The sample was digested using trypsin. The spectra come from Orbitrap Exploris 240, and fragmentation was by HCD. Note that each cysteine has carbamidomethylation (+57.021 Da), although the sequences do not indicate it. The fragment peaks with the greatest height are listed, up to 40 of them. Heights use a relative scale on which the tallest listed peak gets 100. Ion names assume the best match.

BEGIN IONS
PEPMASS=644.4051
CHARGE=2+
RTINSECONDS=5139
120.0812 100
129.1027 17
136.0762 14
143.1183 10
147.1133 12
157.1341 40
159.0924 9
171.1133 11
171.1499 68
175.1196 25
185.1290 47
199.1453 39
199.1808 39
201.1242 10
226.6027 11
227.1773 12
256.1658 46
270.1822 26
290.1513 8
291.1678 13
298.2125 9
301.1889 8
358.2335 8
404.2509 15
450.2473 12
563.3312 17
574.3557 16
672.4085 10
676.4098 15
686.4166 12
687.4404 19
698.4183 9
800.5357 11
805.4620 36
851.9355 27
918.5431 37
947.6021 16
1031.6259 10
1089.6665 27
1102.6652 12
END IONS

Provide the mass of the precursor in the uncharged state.
1286.796 Da, from (m/z − 1.00728) × 2.

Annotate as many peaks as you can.
120.0812,imm(F)
129.1027,y1-H2O
143.1183,int(VA-CO)
147.1133,y1
157.1341,int(LA-CO)
171.1133,int(VA)
171.1499,a2
185.1290,int(LA)
199.1453,b2
199.1808,int(LL-CO)
201.1242,int(LS)
227.1773,int(LL)
270.1822,b3
290.1513,int(AAF)
291.1678,y3
298.2125,int(LLA)
404.2509,y4
574.3557,y6
687.4404,y7
800.5357,y8
947.6021,y9
1089.6665,y11

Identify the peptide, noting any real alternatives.
VVAAFLLAVLSGK
Estimated confidence: secure

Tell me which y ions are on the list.
y1, y3, y4, y6, y7, y8, y9 and y11.

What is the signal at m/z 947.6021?
That's y9 at m/z 947.6021, in other words the last 9 residues (FLLAVLSGK), charge 1+.